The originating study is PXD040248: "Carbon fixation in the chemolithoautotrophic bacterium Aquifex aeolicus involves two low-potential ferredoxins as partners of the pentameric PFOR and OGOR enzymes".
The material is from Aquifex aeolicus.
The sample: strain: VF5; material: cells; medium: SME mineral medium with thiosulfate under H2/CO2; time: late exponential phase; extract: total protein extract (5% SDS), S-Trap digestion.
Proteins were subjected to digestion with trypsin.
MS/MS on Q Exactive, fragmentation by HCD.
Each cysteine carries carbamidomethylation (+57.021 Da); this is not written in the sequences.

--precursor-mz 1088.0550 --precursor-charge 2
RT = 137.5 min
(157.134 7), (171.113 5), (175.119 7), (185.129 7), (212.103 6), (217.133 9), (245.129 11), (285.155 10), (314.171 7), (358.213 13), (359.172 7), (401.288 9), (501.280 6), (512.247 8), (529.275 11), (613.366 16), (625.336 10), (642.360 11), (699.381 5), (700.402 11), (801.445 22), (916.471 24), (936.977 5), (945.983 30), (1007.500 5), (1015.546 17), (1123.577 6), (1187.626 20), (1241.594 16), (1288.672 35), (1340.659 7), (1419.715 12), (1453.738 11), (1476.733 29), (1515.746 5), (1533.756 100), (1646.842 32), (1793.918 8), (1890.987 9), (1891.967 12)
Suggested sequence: VANPFLGGMTTAVDTSPDLLR
Certainty: 99%
Competing matches: none close
Modified residues: none
Molecular formula: C95H155N25O31S
Calculated mass: 2174.1042 Da
Precursor error: -4.0 ppm
Intensity explained: 85%
Bond coverage: 16 of 20
Residues whose order the peaks leave open: V1-A2, T11-A12, P17-D18
Peak identities: 1533.756 [y15] | 1288.672 [y12] | 1646.842 [y16] | 945.983 [y18^2] | 1476.733 [y14] | 916.471 [y8] | 801.445 [y7] | 1187.626 [y11] | 1015.546 [y9] | 613.366 [y5] | 358.213 [internal-PFL] | 1419.715 [y13] | 700.402 [y6] | 642.360 [b6] | 529.275 [b5] | 245.129 [internal-PF] | 625.336 [b6-NH3] | 285.155 [b3] | 217.133 [internal-PF-CO] | 401.288 [y3] | 512.247 [b5-NH3] | 1793.918 [y17] | 359.172 [internal-NPF] | 175.119 [y1] | 212.103 [internal-NP] | 501.280 [a5] | 171.113 [b2] | 936.977 [y18-H2O^2] | 699.381 [b7] | 1515.746 [y15-H2O]